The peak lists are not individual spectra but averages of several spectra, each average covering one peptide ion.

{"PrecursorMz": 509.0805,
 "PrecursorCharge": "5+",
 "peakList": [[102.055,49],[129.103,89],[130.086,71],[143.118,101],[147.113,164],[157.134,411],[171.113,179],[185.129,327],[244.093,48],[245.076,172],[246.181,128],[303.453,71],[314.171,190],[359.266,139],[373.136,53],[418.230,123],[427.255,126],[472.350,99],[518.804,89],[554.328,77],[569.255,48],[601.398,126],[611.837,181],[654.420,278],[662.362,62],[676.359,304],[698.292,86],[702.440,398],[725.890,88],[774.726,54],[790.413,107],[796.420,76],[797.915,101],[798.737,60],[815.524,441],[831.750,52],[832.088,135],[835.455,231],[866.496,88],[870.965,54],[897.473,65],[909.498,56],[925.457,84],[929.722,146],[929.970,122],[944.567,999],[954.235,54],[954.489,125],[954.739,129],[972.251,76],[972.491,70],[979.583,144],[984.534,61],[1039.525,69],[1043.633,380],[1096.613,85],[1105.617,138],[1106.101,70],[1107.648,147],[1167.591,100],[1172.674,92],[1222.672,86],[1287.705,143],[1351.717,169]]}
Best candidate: M(ox)AIEIKVPDIGADEVEITEILVK
Reliability: 99%
Modifications: oxidation on M1; Calculated monoisotopic mass: 2540.3659 Da; Explained intensity: 62%; Cleavages seen: 13 of 22; Taxon: Escherichia coli
Annotation:
* 147.113 = y1+
* 246.181 = y2+
* 359.266 = y3+
* 472.350 = y4+
* 601.398 = y5+
* 702.440 = y6+
* 815.524 = y7+
* 944.567 = y8+
* 1043.633 = y9+
* 1172.674 = y10+
* 1287.705 = y11+
* 870.965 = y16++
* 1105.617 = y20++
* 129.103 = y1-H2O+
* 130.086 = y1-NH3+
* 1096.613 = y20-H2O++
* 676.359 = b13-H2O++
* 790.413 = b15-H2O++
* 143.118 = int IG-CO
* 157.134 = int AI-CO
* 171.113 = int IG
* 185.129 = int AI
* 244.093 = int GAD
* 245.076 = int DE
* 314.171 = int AIE
* 373.136 = int GADE
* 427.255 = int AIEI
* 569.255 = int PDIGAD
* 102.055 = imm(E)
* 1106.101 = y20++ isotope

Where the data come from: The sample was prepared from Escherichia coli. Which fragmentation method? HCD.